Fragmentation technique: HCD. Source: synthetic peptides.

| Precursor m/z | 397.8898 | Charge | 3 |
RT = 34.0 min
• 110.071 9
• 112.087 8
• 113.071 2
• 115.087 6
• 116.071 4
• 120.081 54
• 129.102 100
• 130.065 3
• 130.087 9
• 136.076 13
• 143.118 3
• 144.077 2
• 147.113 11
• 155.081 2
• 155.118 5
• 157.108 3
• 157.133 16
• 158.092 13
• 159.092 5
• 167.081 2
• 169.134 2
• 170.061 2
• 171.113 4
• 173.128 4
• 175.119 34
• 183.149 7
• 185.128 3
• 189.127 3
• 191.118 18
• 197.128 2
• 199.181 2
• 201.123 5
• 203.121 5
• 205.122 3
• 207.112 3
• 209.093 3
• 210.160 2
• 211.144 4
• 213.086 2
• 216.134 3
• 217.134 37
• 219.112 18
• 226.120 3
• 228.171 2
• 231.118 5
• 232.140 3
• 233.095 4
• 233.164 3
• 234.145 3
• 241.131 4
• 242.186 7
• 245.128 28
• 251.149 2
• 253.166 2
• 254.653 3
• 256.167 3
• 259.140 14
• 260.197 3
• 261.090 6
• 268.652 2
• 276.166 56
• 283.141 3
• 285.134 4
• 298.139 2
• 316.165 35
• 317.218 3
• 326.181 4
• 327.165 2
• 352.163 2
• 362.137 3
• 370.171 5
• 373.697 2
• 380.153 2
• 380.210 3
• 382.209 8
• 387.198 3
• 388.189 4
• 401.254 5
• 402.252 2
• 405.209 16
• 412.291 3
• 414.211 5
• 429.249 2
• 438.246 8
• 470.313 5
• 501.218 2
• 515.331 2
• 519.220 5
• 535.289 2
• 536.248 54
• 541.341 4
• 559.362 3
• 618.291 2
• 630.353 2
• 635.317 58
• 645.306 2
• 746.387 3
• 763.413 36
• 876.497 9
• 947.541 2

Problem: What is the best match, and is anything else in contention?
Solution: PFAIKVMETR
Match confidence: almost certain

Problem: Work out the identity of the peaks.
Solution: 635.32 = y5 | 276.17 = y2 | 536.25 = y4 | 120.08 = immonium F | 217.13 = a2 | 763.41 = y6 | 316.17 = b3 | 175.12 = y1 | 245.13 = b2 | 219.11 = internal FA | 191.12 = internal FA-CO | 405.21 = y3 | 157.13 = internal AI-CO | 259.14 = y2-NH3 | 158.09 = y1-NH3 | 876.50 = y7 | 112.09 = immonium R-NH3 | 382.21 = y6^2 | 242.19 = internal IK | 261.09 = internal ME | 203.12 = internal VM-CO | 519.22 = y4-NH3 | 401.25 = a4 | 231.12 = internal VM | 233.10 = internal ME-CO | 746.39 = y6-NH3 | 412.29 = internal AIKV | 387.20 = y3-H2O | 185.13 = internal AI | 362.14 = internal MET | 157.11 = y1-H2O | 373.70 = y6-NH3^2 | 947.54 = y8 | 429.25 = b4 | 228.17 = internal KV | 618.29 = y5-NH3

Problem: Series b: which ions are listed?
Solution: b2, b3 and b4.

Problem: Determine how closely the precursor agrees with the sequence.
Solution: Referenced to the computed m/z of 397.8900, the error is -0.5 ppm.